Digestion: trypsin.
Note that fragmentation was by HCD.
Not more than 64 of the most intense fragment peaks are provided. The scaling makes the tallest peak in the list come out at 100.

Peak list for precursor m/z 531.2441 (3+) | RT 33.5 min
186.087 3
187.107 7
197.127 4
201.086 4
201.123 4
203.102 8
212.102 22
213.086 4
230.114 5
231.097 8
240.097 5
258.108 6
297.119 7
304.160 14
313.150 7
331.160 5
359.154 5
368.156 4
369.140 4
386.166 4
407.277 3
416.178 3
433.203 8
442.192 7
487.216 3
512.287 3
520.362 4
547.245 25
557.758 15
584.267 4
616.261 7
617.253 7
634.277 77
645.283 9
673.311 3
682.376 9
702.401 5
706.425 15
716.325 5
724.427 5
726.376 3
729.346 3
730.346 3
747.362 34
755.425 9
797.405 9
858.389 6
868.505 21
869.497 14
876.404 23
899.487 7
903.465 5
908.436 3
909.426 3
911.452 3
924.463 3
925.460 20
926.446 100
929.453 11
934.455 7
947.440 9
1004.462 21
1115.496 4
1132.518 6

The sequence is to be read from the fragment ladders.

A neutral mass of 1590.710 Da follows from the precursor at m/z 531.2441 with charge 3+.

Start at 19.018 (water plus a proton) and follow the y series from the C-terminus:
y2 304.160: +285.142 = a gap that fits E + R, or V + W (order open)
y3 433.203: +129.043 = E
y4 547.245: +114.042 = N
y5 634.277: +87.032 = S
y6 747.362: +113.085 = L/I
y7 876.404: +129.042 = E
y8 947.440: +71.036 = A
y9 1004.462: +57.022 = G
y10 1132.518: +128.056 = Q
Last y -> MH+ (whole peptide): 459.20 = residues left unassigned

Stepping through the b ions from the N-terminus, beginning from a proton (1.007):
b2 230.114: +229.107 = a gap that fits Q + T (order open)
b3 331.160: +101.046 = T
b 645.283: +314.123 = a gap that fits Q + W (order open)
b 716.325: +71.042 = A

Given the precursor mass, the b ion at 331.160 and the y ion at 1132.518 break bonds that are 129.05 apart: E

From these steps alone: {229.107}TEQGAELSNE{285.142}. L is written for L/I.

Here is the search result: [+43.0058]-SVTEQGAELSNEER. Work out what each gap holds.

The gap of 229.107 is [+43.0058]-SV, calculated 229.106.
The gap of 285.142 is ER, calculated 285.144.
Whole peptide: calculated 1590.712 Da, measured 1590.710.

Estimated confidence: 0.99
Assignments:
ion	m/z
internal QG	186.087
internal AE	201.086
internal VT	201.123
internal TE-CO	203.102
b2-H2O	212.102
internal TE-H2O	213.086
b2	230.114
internal TE	231.097
internal EQ-H2O	240.097
internal EQ	258.108
y2	304.160
b3-H2O	313.150
b3	331.160
internal TEQ	359.154
internal EQGA	386.166
y3-NH3	416.178
y3	433.203
b4-H2O	442.192
y4	547.245
y10-H2O++	557.758
y5-H2O	616.261
y5-NH3	617.253
y5	634.277
b6	645.283
b7	716.325
y6-H2O	729.346
y6	747.362
y7-H2O	858.389
y7	876.404
y8	947.440
y9	1004.462
y10-NH3	1115.496
y10	1132.518